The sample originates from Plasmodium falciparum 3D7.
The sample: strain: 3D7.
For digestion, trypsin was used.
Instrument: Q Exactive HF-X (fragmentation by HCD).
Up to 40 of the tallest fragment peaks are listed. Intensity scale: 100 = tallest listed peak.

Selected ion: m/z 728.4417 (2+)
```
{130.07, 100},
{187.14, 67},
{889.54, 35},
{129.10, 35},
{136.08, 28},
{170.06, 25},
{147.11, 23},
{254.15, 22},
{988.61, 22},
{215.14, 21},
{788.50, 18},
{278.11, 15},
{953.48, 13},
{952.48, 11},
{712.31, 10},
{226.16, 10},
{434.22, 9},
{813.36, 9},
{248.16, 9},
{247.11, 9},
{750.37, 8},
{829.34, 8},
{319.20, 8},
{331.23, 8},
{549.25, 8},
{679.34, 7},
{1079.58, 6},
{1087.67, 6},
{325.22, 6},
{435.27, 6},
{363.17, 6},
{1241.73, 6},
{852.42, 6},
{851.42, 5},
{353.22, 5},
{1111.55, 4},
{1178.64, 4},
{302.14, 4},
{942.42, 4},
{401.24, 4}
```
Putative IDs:
  TLGPVVTGTSVIAIK (0.99)
Mods: none; Calculated monoisotopic mass: 1454.8708 Da; Error: -1.4 ppm; Explained intensity: 45%; Bonds covered: 7 of 14; From protein: Proteasome subunit beta (PF3D7_0803800, Q7K6A9); Position in protein: 2-16; Protein's organism: Plasmodium falciparum
Peak labels: 187.14 = a2, 889.54 = y9, 129.10 = y1-H2O, 147.11 = y1, 254.15 = b3-H2O, 988.61 = y10, 215.14 = b2, 788.50 = y8, 331.23 = y3, 1087.67 = y11, 1241.73 = y13, 353.22 = int GPVV, 401.24 = int TSVI
Likely interfering peptide: NNHNNSFLESATTAEDFLR (3+, m/z 727.34): 435.27 = y3, 679.34 = y5, 750.37 = y6, 851.42 = y7